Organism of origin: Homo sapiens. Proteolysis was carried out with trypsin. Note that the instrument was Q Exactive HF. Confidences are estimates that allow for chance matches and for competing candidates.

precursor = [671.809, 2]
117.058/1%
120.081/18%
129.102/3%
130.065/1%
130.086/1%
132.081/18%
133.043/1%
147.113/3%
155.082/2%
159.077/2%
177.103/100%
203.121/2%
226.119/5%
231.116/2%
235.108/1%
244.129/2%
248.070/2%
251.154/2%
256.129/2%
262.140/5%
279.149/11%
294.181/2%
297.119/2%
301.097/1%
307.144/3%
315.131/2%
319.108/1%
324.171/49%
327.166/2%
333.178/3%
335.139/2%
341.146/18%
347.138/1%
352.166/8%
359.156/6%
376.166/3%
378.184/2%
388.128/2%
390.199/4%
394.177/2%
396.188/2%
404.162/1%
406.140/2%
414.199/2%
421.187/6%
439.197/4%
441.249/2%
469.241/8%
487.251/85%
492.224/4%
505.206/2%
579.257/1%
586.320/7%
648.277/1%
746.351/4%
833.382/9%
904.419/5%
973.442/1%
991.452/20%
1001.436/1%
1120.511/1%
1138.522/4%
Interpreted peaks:
- y1, 147.113
- y2, 262.140
- y3, 333.178
- y4, 390.199
- y5, 487.251
- y6, 586.320
- y7, 746.351
- y8, 833.382
- y9, 904.419
- y10, 991.452
- y11, 1138.522
- b2, 352.166
- b3, 439.197
- y1-H2O, 129.102
- y1-NH3, 130.086
- y2-H2O, 244.129
- y5-H2O, 469.241
- y10-H2O, 973.442
- y11-H2O, 1120.511
- b3-H2O, 421.187
- b4-H2O, 492.224
- b5-H2O, 579.257
- a1, 177.103
- a2, 324.171
- int PG, 155.082
- int SA, 159.077
- int PGA, 226.119
- int FS, 235.108
- int SC[Carbamidomethyl], 248.070
- int ASC[Carbamidomethyl]-H2O, 301.097
- int ASC[Carbamidomethyl], 319.108
- int PGAD, 341.146
- int SC[Carbamidomethyl]V, 347.138
- int SASC[Carbamidomethyl], 406.140
- F immonium, 120.081
- C(cam) immonium, 133.043
Leading candidate: [Carbamidomethyl]-FFSASC[Carbamidomethyl]VPGADK, probability 0.85 / other, probability 0.15
Modifications: carbamidomethylation on the N-terminus and carbamidomethylation on C6
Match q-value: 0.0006
Source protein: Lactotransferrin (LTF, P02788)
Location: 171-182
Species: Homo sapiens
Neutral mass: 1341.603 Da
Order not fixed by the main ion series: none